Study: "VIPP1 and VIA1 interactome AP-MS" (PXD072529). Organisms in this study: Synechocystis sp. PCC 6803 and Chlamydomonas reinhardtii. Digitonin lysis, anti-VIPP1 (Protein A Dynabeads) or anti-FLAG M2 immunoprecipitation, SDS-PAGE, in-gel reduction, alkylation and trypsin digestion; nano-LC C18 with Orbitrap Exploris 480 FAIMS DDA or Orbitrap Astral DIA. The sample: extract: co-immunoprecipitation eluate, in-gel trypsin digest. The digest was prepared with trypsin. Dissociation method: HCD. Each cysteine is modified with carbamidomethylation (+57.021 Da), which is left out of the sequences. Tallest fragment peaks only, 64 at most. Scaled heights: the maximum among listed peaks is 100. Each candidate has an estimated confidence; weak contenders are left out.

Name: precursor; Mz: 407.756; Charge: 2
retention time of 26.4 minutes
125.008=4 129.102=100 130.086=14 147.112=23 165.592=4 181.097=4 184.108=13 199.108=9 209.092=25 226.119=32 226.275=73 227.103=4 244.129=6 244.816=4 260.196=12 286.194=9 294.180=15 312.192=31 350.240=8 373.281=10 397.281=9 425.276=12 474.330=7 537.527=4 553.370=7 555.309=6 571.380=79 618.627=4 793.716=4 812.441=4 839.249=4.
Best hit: DKPTLIK 0.99
Mods: none
Formula: C37H67N9O11
Bonds covered: 6 of 6
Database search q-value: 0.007
Protein: transketolase (CHLRE_02g080200v5, A8IAN1)
Position in protein: 290-296
Protein's organism: Chlamydomonas reinhardtii
Order not shown by the fragments: none
Fragment assignments:
- 147.112: y1 +K
- 260.196: y2 +I
- 373.281: y3 +L
- 474.330: y4 +T
- 571.380: y5 +P
- 286.194: y5 2+
- 350.240: y6 2+ +K
- 244.129: b2 +DK
- 555.309: b5 +PTL
- 129.102: y1-H2O
- 130.086: y1-NH3
- 553.370: y5-H2O
- 226.119: b2-H2O
- 227.103: b2-NH3
- 181.097: int(PT-H2O)
- 199.108: int(PT)
- 294.180: int(PTL-H2O)
- 312.192: int(PTL)
- 425.276: int(PTLI)